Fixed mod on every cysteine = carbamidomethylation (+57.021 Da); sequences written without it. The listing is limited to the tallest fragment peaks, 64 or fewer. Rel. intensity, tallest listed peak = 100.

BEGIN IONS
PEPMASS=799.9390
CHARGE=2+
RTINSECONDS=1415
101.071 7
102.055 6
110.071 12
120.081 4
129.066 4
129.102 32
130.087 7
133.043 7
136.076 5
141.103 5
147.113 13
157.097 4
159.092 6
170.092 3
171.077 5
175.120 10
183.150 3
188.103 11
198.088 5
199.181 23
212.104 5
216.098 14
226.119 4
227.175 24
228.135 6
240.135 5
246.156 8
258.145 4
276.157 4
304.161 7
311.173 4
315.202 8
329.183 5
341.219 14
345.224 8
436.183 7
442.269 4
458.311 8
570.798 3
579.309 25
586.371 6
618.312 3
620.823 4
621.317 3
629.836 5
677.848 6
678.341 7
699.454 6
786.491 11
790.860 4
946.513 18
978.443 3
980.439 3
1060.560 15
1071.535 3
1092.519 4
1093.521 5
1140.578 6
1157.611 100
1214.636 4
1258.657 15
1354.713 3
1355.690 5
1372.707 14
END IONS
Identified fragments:
175.120	y1
246.156	y2
345.224	y3
458.311	y4
586.371	y5
699.454	y6
786.491	y7
946.513	y8
1060.560	y9
1157.611	y10
579.309	y10++
1258.657	y11
629.836	y11++
1372.707	y12
227.175	b2
341.219	b3
442.269	b4
1140.578	y10-NH3
570.798	y10-NH3++
620.823	y11-H2O++
621.317	y11-NH3++
1354.713	y12-H2O
1355.690	y12-NH3
677.848	y12-H2O++
678.341	y12-NH3++
199.181	a2
188.103	int(NT-CO)
198.088	int(NT-H2O)
212.104	int(PN)
216.098	int(NT)
228.135	int(LN)
311.173	int(LNT-H2O)
329.183	int(LNT)
101.071	immonium Q
133.043	immonium C(cam)
Possible peptides:
- ILNTPNCSLQIVAR - almost certain
Modified residues: only the fixed ones; Elemental formula: C68H119N21O21S; Calculated monoisotopic mass: 1597.8610 Da; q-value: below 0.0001

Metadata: Digestion enzyme: trypsin. MS/MS acquired on Orbitrap Exploris 480.